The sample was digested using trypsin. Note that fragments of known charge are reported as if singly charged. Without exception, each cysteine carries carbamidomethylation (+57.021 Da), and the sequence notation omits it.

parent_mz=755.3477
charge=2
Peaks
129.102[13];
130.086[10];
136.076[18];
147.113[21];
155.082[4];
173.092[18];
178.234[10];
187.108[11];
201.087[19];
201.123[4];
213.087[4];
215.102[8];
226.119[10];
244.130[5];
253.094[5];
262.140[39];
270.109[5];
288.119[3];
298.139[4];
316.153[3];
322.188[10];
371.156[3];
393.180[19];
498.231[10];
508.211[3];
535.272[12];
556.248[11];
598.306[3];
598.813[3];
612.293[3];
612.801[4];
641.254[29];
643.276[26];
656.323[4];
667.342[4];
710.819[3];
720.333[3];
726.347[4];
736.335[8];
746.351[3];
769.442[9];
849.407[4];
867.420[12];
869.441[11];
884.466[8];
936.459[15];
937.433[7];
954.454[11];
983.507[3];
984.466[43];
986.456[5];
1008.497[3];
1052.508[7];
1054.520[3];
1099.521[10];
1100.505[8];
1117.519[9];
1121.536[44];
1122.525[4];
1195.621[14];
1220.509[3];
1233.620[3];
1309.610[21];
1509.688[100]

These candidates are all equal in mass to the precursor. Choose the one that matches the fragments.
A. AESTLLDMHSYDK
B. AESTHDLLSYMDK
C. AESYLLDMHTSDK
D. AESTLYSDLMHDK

AESTHDLLSYMDK, labeled B. The matched b and y ions number 6 for A, 15 for B, 5 for C and 6 for D.

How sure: near certain
Ions assigned: p (1509.688); y9 (1121.536); y8 (984.466); y2 (262.140); b6 (641.254); y5 (643.276); y1 (147.113); y11 (1309.610); b2 (201.087); y3 (393.180); a2 (173.092); imm(Y) (136.076); y1-H2O (129.102); b8 (867.420); b9 (954.454); y7 (869.441); y4 (556.248); y1-NH3 (130.086); b10 (1117.519); int HD (253.094); b3-H2O (270.109); y2-H2O (244.130); int LS (201.123); b8-H2O (849.407); b4-H2O (371.156); b3 (288.119); y12-H2O++ (710.819); b5-H2O (508.211)